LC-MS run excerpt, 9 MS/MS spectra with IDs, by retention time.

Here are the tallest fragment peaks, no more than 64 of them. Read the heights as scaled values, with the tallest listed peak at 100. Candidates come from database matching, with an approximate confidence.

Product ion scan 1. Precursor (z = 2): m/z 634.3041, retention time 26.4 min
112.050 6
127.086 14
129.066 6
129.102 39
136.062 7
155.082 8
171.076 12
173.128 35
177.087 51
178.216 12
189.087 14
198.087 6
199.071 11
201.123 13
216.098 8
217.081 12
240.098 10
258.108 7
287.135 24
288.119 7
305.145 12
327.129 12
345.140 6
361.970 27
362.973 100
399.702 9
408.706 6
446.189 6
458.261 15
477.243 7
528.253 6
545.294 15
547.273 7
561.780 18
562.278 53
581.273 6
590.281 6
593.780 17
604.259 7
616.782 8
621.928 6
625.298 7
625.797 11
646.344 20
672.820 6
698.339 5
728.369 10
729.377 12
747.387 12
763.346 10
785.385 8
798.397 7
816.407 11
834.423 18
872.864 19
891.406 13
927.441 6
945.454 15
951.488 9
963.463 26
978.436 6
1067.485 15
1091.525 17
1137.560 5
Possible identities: {"SLKESTTSEQSA": "99%"}
PTMs: none
Organism: Homo sapiens
Residues whose order the peaks leave open: S1-L2, K3-E4, S11-A12
Assignments: 173.128 -> a_2; 177.087 -> y_2; 201.123 -> b_2; 287.135 -> y_3-H2O; 288.119 -> y_3-NH3; 305.145 -> y_3; 327.129 -> internal SEQ-H2O; 345.140 -> internal SEQ; 408.706 -> b_8-H2O^2+; 446.189 -> internal TSEQ; 458.261 -> b_4; 545.294 -> b_5; 581.273 -> b_11-NH3^2+; 604.259 -> y_6-H2O; 625.298 -> parent-H2O^2+; 625.797 -> parent-NH3^2+; 646.344 -> b_6; 729.377 -> b_7-H2O; 747.387 -> b_7; 816.407 -> b_8-H2O; 834.423 -> b_8; 945.454 -> b_9-H2O; 963.463 -> b_9; 1067.485 -> y_10; 1091.525 -> b_10

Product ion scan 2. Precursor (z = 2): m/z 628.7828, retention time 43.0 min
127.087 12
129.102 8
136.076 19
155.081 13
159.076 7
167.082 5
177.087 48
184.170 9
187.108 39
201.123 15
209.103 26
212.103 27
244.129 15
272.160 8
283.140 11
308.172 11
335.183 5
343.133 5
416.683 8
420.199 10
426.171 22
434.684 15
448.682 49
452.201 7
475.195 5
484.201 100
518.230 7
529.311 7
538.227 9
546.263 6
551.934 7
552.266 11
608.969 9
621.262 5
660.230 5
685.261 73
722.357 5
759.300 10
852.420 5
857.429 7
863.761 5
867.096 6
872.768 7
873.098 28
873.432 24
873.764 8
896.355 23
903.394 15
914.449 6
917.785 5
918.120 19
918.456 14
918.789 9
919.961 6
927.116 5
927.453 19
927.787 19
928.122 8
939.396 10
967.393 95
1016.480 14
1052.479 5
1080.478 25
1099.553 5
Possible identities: {"AHVDDM[Oxidation]PNALSA": "99%"}
PTMs: oxidation on M6
Organism: Homo sapiens
Residues whose order the peaks leave open: A1-H2, P7-N8, S11-A12
Assignments: 159.076 -> y_2-H2O; 177.087 -> y_2; 201.123 -> internal LS; 209.103 -> b_2; 212.103 -> internal PN; 272.160 -> y_3-H2O; 283.140 -> internal PNA; 308.172 -> b_3; 343.133 -> b_6^2+; 448.682 -> b_8^2+; 475.195 -> b_9-H2O^2+; 484.201 -> b_9^2+; 538.227 -> b_5; 621.262 -> b_6-CH4SO; 685.261 -> b_6; 896.355 -> b_8; 903.394 -> b_9-CH4SO; 939.396 -> a_9; 967.393 -> b_9; 1016.480 -> b_10-CH4SO; 1052.479 -> a_10; 1080.478 -> b_10

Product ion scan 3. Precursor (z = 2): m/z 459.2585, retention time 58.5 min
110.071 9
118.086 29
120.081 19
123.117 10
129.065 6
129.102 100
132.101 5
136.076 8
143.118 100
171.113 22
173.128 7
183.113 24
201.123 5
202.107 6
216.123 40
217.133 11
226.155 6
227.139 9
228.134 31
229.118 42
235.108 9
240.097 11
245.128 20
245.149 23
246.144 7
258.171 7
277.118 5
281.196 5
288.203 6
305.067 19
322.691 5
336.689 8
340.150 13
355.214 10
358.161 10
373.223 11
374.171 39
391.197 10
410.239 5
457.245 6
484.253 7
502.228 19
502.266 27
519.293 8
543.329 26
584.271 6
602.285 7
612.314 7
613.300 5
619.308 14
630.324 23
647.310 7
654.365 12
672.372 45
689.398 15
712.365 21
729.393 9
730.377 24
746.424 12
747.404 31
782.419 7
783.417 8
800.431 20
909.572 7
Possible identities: {"GLKPFEQV": "98%"}
PTMs: none
Organism: Homo sapiens
Residues whose order the peaks leave open: G1-L2, P4-F5
Assignments: 118.086 -> y_1; 120.081 -> immonium F; 143.118 -> a_2; 171.113 -> b_2; 217.133 -> internal PF-CO; 226.155 -> internal KP; 228.134 -> y_2-H2O; 229.118 -> y_2-NH3; 245.128 -> internal PF; 246.144 -> y_2; 277.118 -> internal FE; 281.196 -> b_3-H2O; 336.689 -> b_6^2+; 358.161 -> y_3-NH3; 373.223 -> internal KPF; 374.171 -> internal PFE; 502.228 -> internal PFEQ; 502.266 -> internal KPFE; 543.329 -> b_5; 602.285 -> y_5-NH3; 619.308 -> y_5; 654.365 -> b_6-H2O; 672.372 -> b_6; 729.393 -> y_6-H2O; 730.377 -> y_6-NH3; 747.404 -> y_6; 782.419 -> b_7-H2O; 800.431 -> b_7

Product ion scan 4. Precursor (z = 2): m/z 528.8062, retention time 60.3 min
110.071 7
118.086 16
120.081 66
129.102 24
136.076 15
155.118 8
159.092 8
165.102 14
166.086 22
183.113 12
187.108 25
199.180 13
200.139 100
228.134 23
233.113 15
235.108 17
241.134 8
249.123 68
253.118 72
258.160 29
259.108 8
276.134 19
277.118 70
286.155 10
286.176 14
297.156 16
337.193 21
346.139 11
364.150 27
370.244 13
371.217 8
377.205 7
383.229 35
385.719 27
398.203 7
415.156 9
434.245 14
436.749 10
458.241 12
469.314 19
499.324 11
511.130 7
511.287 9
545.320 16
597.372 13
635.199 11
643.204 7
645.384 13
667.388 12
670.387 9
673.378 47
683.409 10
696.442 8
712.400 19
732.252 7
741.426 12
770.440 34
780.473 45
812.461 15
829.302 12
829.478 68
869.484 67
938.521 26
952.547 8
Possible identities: {"NIGAKLVQDV": "99%"}
PTMs: none
Organism: Homo sapiens
Residues whose order the peaks leave open: N1-I2, G3-L6
Assignments: 118.086 -> y_1; 200.139 -> a_2; 228.134 -> b_2; 233.113 -> y_2; 597.372 -> b_6; 683.409 -> y_6-H2O; 696.442 -> b_7; 829.478 -> y_8

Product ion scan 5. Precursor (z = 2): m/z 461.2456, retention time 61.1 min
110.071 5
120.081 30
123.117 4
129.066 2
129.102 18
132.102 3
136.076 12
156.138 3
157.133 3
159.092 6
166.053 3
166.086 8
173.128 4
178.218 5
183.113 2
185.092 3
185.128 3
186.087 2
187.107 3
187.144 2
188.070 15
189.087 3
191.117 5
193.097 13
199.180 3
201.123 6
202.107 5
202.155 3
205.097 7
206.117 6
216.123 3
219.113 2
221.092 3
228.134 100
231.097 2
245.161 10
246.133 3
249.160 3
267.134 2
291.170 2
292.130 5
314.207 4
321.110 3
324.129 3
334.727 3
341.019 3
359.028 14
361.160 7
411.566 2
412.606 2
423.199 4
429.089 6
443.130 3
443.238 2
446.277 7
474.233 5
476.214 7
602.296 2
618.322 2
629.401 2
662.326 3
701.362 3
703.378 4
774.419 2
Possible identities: {"FAKVPSSW": "98%"}
PTMs: none
Organism: Homo sapiens
Residues whose order the peaks leave open: K3-V4, P5-S6
Assignments: 120.081 -> immonium F; 159.092 -> immonium W; 191.117 -> a_2; 205.097 -> y_1; 219.113 -> b_2; 292.130 -> y_2; 446.277 -> b_4; 476.214 -> y_4; 703.378 -> y_6; 774.419 -> y_7

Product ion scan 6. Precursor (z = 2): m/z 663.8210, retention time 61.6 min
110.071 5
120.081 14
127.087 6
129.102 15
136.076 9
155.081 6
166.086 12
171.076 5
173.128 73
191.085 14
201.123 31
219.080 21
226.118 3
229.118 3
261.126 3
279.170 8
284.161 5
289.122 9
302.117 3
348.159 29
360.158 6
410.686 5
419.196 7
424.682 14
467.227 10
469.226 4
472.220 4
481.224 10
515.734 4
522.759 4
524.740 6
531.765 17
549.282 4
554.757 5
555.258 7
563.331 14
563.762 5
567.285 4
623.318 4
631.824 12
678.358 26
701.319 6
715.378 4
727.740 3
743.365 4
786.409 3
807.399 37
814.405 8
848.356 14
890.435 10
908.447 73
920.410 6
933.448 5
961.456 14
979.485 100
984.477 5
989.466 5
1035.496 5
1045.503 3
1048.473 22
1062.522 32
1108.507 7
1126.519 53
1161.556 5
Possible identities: {"SIM[Oxidation]ATEDRQLF": "99%"}
PTMs: oxidation on M3
Organism: Homo sapiens
Residues whose order the peaks leave open: S1-I2
Assignments: 120.081 -> immonium F; 166.086 -> y_1; 173.128 -> a_2; 191.085 -> internal M[Oxidation]A-CO; 201.123 -> b_2; 219.080 -> internal M[Oxidation]A; 261.126 -> internal IM[Oxidation]; 279.170 -> y_2; 284.161 -> b_3-CH4SO; 348.159 -> b_3; 419.196 -> b_4; 515.734 -> b_9-H2O^2+; 524.740 -> b_9^2+; 531.765 -> y_9-CH4SO^2+; 554.757 -> y_9-H2O^2+; 563.331 -> y_4; 563.762 -> y_9^2+; 631.824 -> parent-CH4SO^2+; 678.358 -> y_5; 807.399 -> y_6; 890.435 -> y_7-H2O; 908.447 -> y_7; 920.410 -> b_8; 979.485 -> y_8; 984.477 -> b_9-CH4SO; 1048.473 -> b_9; 1062.522 -> y_9-CH4SO; 1108.507 -> y_9-H2O; 1126.519 -> y_9; 1161.556 -> b_10

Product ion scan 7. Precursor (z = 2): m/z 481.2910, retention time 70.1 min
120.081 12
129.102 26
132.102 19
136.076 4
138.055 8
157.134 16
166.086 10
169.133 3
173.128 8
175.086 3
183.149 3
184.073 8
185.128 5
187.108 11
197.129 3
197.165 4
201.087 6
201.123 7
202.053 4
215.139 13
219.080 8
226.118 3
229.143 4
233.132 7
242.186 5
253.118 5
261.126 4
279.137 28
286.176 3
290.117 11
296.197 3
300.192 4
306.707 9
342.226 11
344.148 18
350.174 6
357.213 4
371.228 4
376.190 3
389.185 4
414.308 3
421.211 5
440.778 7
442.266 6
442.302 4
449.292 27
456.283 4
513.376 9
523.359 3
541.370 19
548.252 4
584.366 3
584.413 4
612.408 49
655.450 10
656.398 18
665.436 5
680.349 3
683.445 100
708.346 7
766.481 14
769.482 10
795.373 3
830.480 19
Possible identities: {"KLSLVAAM[Oxidation]L": "99%"}
PTMs: oxidation on M8
Organism: Homo sapiens
Residues whose order the peaks leave open: K1-L2, S3-L4
Assignments: 132.102 -> y_1; 173.128 -> internal LS-CO; 201.123 -> internal LS; 215.139 -> y_2-CH4SO; 219.080 -> internal AM[Oxidation]; 242.186 -> b_2; 261.126 -> y_2-H2O; 279.137 -> y_2; 286.176 -> y_3-CH4SO; 290.117 -> internal AAM[Oxidation]; 300.192 -> internal SLV; 306.707 -> b_6^2+; 342.226 -> b_7^2+; 350.174 -> y_3; 357.213 -> y_4-CH4SO; 371.228 -> internal SLVA; 389.185 -> internal VAAM[Oxidation]; 414.308 -> a_4; 421.211 -> y_4; 442.302 -> b_4; 449.292 -> parent-CH4SO^2+; 456.283 -> y_5-CH4SO; 513.376 -> a_5; 523.359 -> b_5-H2O; 541.370 -> b_5; 584.413 -> a_6; 612.408 -> b_6; 655.450 -> a_7; 656.398 -> y_7-CH4SO; 665.436 -> b_7-H2O; 683.445 -> b_7; 766.481 -> b_8-CH4SO; 769.482 -> y_8-CH4SO; 830.480 -> b_8

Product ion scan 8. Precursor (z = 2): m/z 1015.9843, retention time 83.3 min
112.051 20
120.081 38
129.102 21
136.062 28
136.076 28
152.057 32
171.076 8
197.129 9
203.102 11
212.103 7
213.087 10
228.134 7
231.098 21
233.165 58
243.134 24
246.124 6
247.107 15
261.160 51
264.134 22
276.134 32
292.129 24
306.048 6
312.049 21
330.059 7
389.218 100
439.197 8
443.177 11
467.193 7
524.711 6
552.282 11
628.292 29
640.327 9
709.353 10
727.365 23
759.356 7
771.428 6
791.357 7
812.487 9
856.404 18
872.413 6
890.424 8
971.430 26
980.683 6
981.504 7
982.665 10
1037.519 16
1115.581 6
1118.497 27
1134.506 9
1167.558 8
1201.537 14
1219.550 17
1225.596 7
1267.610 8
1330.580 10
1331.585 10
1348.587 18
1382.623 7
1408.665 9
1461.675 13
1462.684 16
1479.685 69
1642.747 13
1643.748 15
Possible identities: {"LFQYPDTEGKVEDFTEL": "90%"}
PTMs: none
Organism: Homo sapiens
Residues whose order the peaks leave open: L1-F2, T7-E8, G9-L17
Assignments: 120.081 -> immonium F; 136.076 -> immonium Y; 203.102 -> internal TE-CO; 213.087 -> internal PD; 231.098 -> internal TE; 233.165 -> a_2; 243.134 -> y_2-H2O; 261.160 -> b_2; 264.134 -> internal QY-CO; 276.134 -> internal FQ; 292.129 -> internal QY; 389.218 -> b_3; 439.197 -> internal FQY; 443.177 -> internal PDTE; 552.282 -> b_4; 628.292 -> internal PDTEGK; 1037.519 -> y_9; 1267.610 -> y_11; 1382.623 -> y_12; 1461.675 -> y_13-H2O; 1462.684 -> y_13-H2O iso1; 1479.685 -> y_13; 1642.747 -> y_14; 1643.748 -> y_14 iso1

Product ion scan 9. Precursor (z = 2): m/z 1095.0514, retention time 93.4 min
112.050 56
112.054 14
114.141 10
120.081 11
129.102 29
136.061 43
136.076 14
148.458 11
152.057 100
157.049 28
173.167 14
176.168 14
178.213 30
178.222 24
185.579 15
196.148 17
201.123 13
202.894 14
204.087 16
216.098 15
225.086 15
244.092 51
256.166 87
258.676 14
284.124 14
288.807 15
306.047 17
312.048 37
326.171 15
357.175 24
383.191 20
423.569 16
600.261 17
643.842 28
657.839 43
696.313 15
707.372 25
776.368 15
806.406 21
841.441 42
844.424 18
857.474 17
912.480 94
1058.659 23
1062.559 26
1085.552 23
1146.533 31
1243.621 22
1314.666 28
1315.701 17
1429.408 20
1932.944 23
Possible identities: {"NEINEKIAPSFAVESIEDAL": "90%"}
PTMs: none
Organism: Homo sapiens
Residues whose order the peaks leave open: N1-E2, N4-E5, K6-I7, P9-F11, E14-L20
Assignments: 120.081 -> immonium F; 216.098 -> a_2; 244.092 -> b_2; 357.175 -> b_3; 600.261 -> b_5; 657.839 -> b_12^2+; 707.372 -> b_13^2+; 776.368 -> y_7; 806.406 -> b_15-H2O^2+; 841.441 -> b_7; 912.480 -> b_8; 1243.621 -> b_11; 1314.666 -> b_12

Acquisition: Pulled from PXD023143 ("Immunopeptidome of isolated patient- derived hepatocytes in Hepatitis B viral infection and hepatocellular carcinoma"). The specimen is from Homo sapiens. Conditions of this sample: extract: HLA-I bound peptides (immunoprecipitation). The analysis was done without digesting the sample with a protease. How were the spectra acquired? On Orbitrap Fusion Lumos, using HCD.